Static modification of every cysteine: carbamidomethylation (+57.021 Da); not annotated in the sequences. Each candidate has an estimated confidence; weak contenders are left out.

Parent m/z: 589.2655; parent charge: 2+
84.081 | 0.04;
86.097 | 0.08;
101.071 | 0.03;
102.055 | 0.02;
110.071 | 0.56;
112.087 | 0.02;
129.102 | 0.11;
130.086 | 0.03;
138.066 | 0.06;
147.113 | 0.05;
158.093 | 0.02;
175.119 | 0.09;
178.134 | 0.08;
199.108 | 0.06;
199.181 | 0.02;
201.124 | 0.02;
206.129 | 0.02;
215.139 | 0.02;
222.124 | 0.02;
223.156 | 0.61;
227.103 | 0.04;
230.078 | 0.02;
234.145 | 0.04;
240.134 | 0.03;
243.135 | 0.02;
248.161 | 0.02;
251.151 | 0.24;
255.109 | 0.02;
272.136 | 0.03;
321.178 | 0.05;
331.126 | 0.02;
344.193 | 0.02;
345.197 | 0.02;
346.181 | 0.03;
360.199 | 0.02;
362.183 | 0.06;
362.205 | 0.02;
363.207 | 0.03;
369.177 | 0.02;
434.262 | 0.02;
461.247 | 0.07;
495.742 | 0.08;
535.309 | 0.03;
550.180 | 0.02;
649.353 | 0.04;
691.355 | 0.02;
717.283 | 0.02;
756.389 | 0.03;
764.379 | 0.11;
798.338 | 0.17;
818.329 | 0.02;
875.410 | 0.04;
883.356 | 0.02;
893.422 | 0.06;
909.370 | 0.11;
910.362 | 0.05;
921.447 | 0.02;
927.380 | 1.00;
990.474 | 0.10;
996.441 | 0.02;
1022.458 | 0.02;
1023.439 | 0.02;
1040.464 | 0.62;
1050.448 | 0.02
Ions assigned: 147.11 [y1+], 251.15 [b2+], 240.13 [b4++], 129.10 [y1-H2O+], 130.09 [y1-NH3+], 910.36 [y7-NH3+], 1022.46 [y8-H2O+], 461.25 [b4-H2O+], 223.16 [a2+], 272.14 [internal N[Deamidated]R], 84.08 [imm(K-NH3)], 86.10 [imm(L/I)], 110.07 [imm(H)], 112.09 [imm(R-NH3)]
Best match: HLLDN[Deamidated]RS[Phospho]NK
Reliability: 50%
Other contenders: HLLDNRS[Phospho]N[Deamidated]K [45%]
Positional isomers that this scan does not fully resolve.
Neutral mass: 1176.516 Da

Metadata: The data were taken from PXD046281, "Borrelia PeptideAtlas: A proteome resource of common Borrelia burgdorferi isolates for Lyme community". Species sampled: Borreliella burgdorferi. Conditions of this sample: run type: fraction series; strain: B31-5A4; extract: total proteome, high pH reversed-phase fractionation; fraction: fraction 6.